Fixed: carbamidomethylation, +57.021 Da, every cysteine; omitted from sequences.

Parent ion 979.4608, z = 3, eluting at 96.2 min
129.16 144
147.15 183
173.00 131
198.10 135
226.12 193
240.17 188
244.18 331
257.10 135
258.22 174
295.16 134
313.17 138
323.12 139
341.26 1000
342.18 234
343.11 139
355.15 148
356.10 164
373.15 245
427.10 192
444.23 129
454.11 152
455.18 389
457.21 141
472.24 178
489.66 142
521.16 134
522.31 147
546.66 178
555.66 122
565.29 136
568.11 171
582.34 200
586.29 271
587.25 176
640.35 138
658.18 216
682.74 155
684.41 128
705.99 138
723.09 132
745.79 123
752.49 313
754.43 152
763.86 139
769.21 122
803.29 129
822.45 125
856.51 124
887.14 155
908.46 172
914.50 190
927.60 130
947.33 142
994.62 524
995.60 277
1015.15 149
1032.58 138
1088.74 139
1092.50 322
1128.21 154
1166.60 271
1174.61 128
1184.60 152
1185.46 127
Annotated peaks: {"147.15": "y1", "244.18": "y2", "341.26": "y3", "752.49": "y7", "1032.58": "y9", "565.29": "y10++", "258.22": "b2", "373.15": "b3", "472.24": "b4", "1174.61": "b11", "129.16": "y1-H2O", "240.17": "b2-H2O", "355.15": "b3-H2O", "356.10": "b3-NH3", "1092.50": "b20-H3PO4++", "444.23": "a4", "455.18": "y4 or b4-NH3"}
Best candidate: QEDVIGSSKDDNVRPS[+79.9663]PIS[+79.9663]PSINPPK
Confidence in the match: 55%
Also possible: QEDVIGSS[+79.9663]KDDNVRPSPIS[+79.9663]PSINPPK (15%); QEDVIGS[+79.9663]SKDDNVRPSPIS[+79.9663]PSINPPK (10%)
Measured neutral mass: 2935.361 Da

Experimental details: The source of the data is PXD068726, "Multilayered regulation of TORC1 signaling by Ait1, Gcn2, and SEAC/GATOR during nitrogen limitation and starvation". Origin (species): Saccharomyces cerevisiae. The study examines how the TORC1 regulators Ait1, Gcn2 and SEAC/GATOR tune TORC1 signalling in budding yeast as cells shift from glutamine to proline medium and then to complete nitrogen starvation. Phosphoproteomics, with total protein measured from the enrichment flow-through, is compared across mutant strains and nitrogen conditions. Digestion protease: trypsin. These spectra were measured on Orbitrap Fusion Lumos. Expect fragment mass errors of up to 0.5 m/z.